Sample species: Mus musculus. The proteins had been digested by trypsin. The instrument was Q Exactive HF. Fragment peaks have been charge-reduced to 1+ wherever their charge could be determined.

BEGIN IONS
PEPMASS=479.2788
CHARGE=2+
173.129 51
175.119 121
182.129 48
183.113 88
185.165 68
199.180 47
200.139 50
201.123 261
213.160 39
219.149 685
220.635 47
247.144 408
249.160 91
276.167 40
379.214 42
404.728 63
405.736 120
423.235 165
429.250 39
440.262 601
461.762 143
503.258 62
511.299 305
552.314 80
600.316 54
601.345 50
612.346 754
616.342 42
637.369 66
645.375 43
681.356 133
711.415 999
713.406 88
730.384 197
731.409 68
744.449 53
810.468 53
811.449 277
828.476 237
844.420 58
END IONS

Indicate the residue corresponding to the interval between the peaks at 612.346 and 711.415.
gap=99.069; residue=valine (V); residue mass=99.068

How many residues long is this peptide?
Length: 9 residues.

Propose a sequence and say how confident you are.
FVVTAPPAR - almost certain

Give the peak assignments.
mz,ion
173.129,int VT-CO
175.119,y1
183.113,int VT-H2O
201.123,int VT
219.149,a2
220.635,y4²⁺
247.144,b2
423.235,y4-NH3
429.250,b4-H2O
440.262,y4
511.299,y5
612.346,y6
711.415,y7

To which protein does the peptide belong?
CGG triplet repeat-binding protein 1 (Cggbp1, Q8BHG9), residues 4 to 12.